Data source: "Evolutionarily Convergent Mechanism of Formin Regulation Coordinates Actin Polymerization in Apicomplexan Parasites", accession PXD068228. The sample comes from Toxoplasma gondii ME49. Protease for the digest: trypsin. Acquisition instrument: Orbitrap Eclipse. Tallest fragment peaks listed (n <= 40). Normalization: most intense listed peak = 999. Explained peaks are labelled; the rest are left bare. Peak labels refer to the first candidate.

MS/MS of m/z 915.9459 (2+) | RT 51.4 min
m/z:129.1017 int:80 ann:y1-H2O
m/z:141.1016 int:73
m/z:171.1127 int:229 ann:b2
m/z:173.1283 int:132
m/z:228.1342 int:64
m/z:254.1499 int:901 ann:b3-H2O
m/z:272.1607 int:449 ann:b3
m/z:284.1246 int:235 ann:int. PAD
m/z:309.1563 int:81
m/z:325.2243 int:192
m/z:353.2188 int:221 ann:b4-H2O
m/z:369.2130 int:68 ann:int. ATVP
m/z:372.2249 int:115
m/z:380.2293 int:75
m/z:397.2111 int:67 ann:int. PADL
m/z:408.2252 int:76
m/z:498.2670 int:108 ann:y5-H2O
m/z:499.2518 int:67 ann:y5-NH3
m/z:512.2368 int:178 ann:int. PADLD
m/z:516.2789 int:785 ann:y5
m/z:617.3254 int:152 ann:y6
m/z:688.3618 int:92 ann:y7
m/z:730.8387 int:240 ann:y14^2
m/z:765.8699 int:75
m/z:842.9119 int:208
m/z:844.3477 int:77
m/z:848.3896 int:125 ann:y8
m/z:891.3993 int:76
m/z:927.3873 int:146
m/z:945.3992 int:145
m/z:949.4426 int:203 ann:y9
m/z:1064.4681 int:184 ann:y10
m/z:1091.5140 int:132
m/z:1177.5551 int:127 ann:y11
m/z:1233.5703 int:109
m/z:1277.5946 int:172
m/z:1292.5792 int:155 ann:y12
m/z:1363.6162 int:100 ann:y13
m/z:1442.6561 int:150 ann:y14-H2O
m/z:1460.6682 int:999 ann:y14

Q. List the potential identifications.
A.
1. VATVPADLDTC(cam)ATPGTNK (prob. 99%)

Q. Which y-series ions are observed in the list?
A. y5, y6, y7, y8, y9, y10, y11, y12, y13 and y14.